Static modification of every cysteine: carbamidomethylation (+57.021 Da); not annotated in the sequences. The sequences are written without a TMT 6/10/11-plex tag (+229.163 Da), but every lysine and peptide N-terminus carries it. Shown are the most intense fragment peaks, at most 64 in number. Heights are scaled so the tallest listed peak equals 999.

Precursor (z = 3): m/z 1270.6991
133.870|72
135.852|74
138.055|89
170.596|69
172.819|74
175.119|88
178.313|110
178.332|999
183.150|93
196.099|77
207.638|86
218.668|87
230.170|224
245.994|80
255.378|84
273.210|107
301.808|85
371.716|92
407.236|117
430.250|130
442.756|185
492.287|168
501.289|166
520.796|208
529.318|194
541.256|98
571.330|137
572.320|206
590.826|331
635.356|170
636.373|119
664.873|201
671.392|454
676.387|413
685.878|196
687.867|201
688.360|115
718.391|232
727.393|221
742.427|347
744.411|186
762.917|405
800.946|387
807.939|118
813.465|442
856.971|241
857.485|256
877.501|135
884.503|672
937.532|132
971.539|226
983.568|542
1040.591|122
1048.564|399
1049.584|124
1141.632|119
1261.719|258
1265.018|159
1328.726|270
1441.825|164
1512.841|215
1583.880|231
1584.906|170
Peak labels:
* 884.503 = b8
* 983.568 = b9
* 671.392 = b5
* 813.465 = b7
* 742.427 = b6
* 1328.726 = y10
* 1583.880 = y13
* 230.170 = cleaved tag
* 1512.841 = y12
* 572.320 = b4
* 664.873 = y10^2
* 501.289 = b3
* 1441.825 = y11
* 1265.018 = prec-NH3^3
* 877.501 = y15^2
* 1049.584 = y19^2
* 1040.591 = b10
* 1141.632 = b11
* 636.373 = y9^2
* 273.210 = a1
* 175.119 = y1
Putative peptide: AAEAVAAAVGTGATTAAVMAAAGIAAIGPAKELEAER (good)
PTMs: only the fixed ones
Formula: C159[13C]8H283N43[15N]2O53S
Calculated mass: 3809.0763 Da
Error: -0.2 ppm
Share of listed intensity explained: 39%
Bonds covered: 17 of 36
Protein: Microtubule-associated protein 1B (MAP1B, P46821)
Position in protein: 791-827
Stretches of unproven order: A1-E3, G12-V18, M19-A22, G23-I24, P29-E36

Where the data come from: The sample was obtained from Homo sapiens. Sample conditions: material: cultured cells. The peptides result from digestion with trypsin. Instrument used: Orbitrap Fusion Lumos. Fragmentation used: HCD.